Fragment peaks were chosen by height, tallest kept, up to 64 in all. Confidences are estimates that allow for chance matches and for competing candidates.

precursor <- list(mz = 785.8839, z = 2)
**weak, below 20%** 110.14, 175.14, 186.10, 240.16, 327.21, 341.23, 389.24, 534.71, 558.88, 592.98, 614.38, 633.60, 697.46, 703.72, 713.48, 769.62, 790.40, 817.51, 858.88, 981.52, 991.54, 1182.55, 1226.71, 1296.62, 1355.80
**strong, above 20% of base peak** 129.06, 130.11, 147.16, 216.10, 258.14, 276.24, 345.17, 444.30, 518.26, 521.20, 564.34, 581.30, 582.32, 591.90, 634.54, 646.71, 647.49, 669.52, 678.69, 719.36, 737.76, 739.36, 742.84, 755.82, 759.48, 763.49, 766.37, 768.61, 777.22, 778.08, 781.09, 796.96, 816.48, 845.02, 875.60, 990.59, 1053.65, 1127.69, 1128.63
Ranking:
* SKEVHDLEDELEK	99%
Chemical formula: C66H107N17O27; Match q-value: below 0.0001; Precursor neutral mass: 1569.753 Da
Fragment annotation:
129.06 → y_1-H2O
777.22 → precursor-H2O(2+)
1127.69 → y_9
147.16 → y_1
678.69 → y_11(2+)
518.26 → y_4
216.10 → b_2
564.34 → y_9(2+) or b_5-NH3
875.60 → y_7
990.59 → y_8
444.30 → b_4
591.90 → b_10(2+)
581.30 → b_5
345.17 → b_3
1128.63 → y_9 iso1
669.52 → y_11-H2O(2+)
276.24 → y_2
1053.65 → b_9
327.21 → b_3-H2O
110.14 → immonium H
633.60 → y_5
991.54 → y_8 iso1
1226.71 → y_10
1182.55 → b_10
389.24 → y_3
1355.80 → y_11

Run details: The sample was obtained from Toxoplasma gondii. Protein digestion was performed with trypsin. Data acquired on Orbitrap Eclipse. Fragment tolerance: 0.5 m/z.